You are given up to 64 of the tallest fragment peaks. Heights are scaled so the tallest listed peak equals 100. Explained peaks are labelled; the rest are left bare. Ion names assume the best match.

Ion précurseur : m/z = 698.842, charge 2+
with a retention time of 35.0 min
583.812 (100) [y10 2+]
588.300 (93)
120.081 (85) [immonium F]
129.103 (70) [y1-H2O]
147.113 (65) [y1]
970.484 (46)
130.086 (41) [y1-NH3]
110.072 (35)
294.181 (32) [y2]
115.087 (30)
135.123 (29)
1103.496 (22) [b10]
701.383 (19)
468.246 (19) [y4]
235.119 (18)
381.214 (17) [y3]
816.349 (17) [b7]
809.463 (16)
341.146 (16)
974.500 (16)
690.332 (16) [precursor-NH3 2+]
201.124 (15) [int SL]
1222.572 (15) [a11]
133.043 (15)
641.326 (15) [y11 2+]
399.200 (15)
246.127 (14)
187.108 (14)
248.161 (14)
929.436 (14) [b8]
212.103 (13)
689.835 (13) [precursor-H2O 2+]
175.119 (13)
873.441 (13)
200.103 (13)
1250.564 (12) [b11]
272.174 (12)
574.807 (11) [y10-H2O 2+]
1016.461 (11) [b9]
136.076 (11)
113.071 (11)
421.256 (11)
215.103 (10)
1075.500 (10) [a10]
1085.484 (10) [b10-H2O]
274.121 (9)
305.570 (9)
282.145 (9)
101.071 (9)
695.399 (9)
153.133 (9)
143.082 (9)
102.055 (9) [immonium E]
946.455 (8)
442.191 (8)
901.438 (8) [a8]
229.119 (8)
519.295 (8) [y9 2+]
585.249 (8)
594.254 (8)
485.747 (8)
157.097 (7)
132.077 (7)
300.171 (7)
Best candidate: DDERVNSLSSFK - confident, 99%
Mods: none; Elemental formula: C58H93N17O23; Intensity explained: 50%; Backbone bonds with an ion: 8 of 11; Measured neutral mass: 1395.669 Da; Order not fixed by the main ion series: R4-S7

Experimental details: Taxonomy: Mus musculus. Cleavage enzyme: trypsin. The fragmentation method was HCD.